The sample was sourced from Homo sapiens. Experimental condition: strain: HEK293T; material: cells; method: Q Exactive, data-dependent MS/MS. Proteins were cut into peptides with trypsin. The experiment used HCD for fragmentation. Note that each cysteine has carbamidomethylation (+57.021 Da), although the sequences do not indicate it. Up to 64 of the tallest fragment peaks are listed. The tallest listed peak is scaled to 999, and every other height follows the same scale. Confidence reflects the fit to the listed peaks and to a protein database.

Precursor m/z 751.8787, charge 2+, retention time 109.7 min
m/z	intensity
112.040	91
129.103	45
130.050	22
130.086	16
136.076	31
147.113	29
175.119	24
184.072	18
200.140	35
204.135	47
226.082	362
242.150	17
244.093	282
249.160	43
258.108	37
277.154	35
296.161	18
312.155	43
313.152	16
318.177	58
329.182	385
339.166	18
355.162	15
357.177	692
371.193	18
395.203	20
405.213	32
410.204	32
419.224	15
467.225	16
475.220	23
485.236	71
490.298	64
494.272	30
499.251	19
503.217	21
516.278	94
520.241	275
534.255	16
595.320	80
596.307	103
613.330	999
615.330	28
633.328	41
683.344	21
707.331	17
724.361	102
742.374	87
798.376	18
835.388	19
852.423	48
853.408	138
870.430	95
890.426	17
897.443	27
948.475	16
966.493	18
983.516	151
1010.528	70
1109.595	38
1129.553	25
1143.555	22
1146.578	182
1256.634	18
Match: [Acetyl]-SNIYIQEPPTNGK
Confidence: confident
Formula: C66H103N17O23
Precursor error: +1.0 ppm
Share of listed intensity explained: 87%
Organism: Homo sapiens
Residues whose order the peaks leave open: none
Fragment annotation:
112.040	91	unknown
129.103	45	y1-H2O
130.050	22	b1
130.086	16	y1-NH3
136.076	31	immonium Y
147.113	29	y1
175.119	24	unknown
184.072	18	unknown
200.140	35	unknown
204.135	47	y2
226.082	362	b2-H2O
242.150	17	IQ internal
244.093	282	b2
249.160	43	IY-CO internal
258.108	37	QE internal
277.154	35	IY internal
296.161	18	PPT internal
312.155	43	unknown
313.152	16	PTN internal
318.177	58	y3
329.182	385	a3
339.166	18	b3-H2O
355.162	15	QEP internal
357.177	692	b3
371.193	18	IQE internal
395.203	20	unknown
405.213	32	YIQ internal
410.204	32	PPTN internal
419.224	15	y4
467.225	16	PPTNG internal
475.220	23	unknown
485.236	71	unknown
490.298	64	unknown
494.272	30	unknown
499.251	19	y5-NH3
503.217	21	b4-NH3
516.278	94	y5
520.241	275	b4
534.255	16	YIQE internal
595.320	80	y6-H2O
596.307	103	y6-NH3
613.330	999	y6
615.330	28	unknown
633.328	41	b5
683.344	21	unknown
707.331	17	unknown
724.361	102	y7-H2O
742.374	87	y7
798.376	18	unknown
835.388	19	unknown
852.423	48	y8-H2O
853.408	138	y8-NH3
870.430	95	y8
890.426	17	b7
897.443	27	unknown
948.475	16	unknown
966.493	18	y9-NH3
983.516	151	y9
1010.528	70	unknown
1109.595	38	unknown
1129.553	25	y10-NH3
1143.555	22	unknown
1146.578	182	y10
1256.634	18	unknown